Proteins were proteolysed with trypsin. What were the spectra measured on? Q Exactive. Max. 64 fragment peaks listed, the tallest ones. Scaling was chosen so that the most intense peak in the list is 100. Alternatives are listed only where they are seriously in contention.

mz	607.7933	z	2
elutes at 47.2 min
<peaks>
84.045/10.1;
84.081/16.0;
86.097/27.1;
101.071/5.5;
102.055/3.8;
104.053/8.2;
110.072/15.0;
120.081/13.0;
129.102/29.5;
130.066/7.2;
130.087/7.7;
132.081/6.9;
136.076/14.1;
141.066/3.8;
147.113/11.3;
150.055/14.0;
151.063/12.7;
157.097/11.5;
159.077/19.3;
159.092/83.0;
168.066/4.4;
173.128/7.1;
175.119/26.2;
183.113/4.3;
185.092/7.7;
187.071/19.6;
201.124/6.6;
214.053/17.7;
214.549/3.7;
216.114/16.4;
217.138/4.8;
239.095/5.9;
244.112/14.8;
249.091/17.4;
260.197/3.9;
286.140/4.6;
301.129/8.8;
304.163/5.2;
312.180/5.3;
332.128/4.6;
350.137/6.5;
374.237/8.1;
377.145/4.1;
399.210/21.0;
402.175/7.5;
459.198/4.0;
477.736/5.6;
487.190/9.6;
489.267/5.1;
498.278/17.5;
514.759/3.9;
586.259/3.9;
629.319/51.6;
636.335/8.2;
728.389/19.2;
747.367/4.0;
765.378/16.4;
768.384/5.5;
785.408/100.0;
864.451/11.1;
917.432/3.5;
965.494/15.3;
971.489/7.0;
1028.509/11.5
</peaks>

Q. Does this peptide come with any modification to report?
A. No, nothing to report.

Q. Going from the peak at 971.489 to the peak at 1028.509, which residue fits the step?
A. Between the peaks lies a gap of 57.020, matching glycine (G), for which the residue mass is 57.021.

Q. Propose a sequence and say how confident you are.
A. DAGWGVMVSHR 0.99

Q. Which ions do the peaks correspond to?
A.
m/z 785.408: y7
m/z 159.092: W immonium
m/z 629.319: y5
m/z 129.102: int(GV-CO)
m/z 175.119: y1
m/z 399.210: y3
m/z 187.071: b2
m/z 159.077: a2
m/z 728.389: y6
m/z 498.278: y4
m/z 110.072: H immonium
m/z 157.097: int(GV)
m/z 1028.509: y9
m/z 487.190: b5
m/z 301.129: int(GWG)
m/z 104.053: M immonium
m/z 971.489: y8
m/z 477.736: y8-NH3²⁺
m/z 768.384: y7-NH3
m/z 312.180: y2
m/z 459.198: a5
m/z 514.759: y9²⁺
m/z 586.259: b6

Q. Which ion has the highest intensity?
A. The ion at m/z 785.408 is y7, corresponding to the last 7 residues (GVMVSHR), charge 1+.

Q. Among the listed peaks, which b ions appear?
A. b2, b5 and b6.